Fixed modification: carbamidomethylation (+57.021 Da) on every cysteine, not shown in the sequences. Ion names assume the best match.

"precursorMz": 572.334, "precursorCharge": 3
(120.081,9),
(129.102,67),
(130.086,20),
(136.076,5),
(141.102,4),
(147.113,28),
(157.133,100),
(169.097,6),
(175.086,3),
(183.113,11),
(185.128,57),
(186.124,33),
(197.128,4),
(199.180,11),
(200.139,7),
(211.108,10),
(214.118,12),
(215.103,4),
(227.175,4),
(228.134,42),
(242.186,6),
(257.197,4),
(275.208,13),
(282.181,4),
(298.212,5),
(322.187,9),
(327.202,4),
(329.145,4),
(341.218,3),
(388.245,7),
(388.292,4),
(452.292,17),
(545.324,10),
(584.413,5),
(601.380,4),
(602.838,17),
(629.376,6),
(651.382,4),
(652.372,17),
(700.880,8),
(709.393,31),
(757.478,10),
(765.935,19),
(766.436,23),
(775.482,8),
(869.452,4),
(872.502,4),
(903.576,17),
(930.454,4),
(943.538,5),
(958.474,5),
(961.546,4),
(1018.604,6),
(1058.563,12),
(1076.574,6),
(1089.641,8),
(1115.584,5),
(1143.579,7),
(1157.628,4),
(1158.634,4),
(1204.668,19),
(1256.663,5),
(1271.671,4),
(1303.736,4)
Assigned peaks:
m/z 129.102: y1-H2O
m/z 130.086: y1-NH3
m/z 136.076: imm. Y
m/z 147.113: y1
m/z 157.133: a2
m/z 185.128: b2
m/z 186.124: int NV-CO
m/z 197.128: int PV
m/z 199.180: int LL-CO
m/z 200.139: int LN-CO
m/z 214.118: int NV
m/z 215.103: int VD
m/z 227.175: int LL
m/z 228.134: int LN
m/z 242.186: int LK
m/z 257.197: y2-H2O
m/z 275.208: y2
m/z 298.212: b3
m/z 327.202: int LNV
m/z 329.145: int NVD
m/z 341.218: int LLN
m/z 388.292: y3
m/z 452.292: y7(2+)
m/z 545.324: y9(2+)
m/z 584.413: y5
m/z 602.838: y10(2+)
m/z 652.372: y11(2+)
m/z 700.880: y12-NH3(2+)
m/z 709.393: y12(2+)
m/z 765.935: y13(2+)
m/z 766.436: y13(2+) iso1
m/z 903.576: y7
m/z 1018.604: y8
m/z 1089.641: y9
m/z 1204.668: y10
m/z 1303.736: y11
Top hit: ALLNVDADYRPVLKK
Confidence: 99%
PTMs: none | Matched intensity: 79% | Bonds covered: 11 of 14 | Precursor neutral mass: 1713.980 Da | Order not fixed by the main ion series: A1-L2, Y9-R10, P11-V12

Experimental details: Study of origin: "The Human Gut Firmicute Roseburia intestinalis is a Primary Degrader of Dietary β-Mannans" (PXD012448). Organism of origin: Roseburia intestinalis L1-82. Conditions of this sample: strain: L1-82; genome: PRJNA30005; medium: YCFA with 0.5% acetylated galactoglucomannan; time: mid-exponential phase. The protease used was trypsin. Spectra were acquired by HCD fragmentation; the instrument was Q Exactive.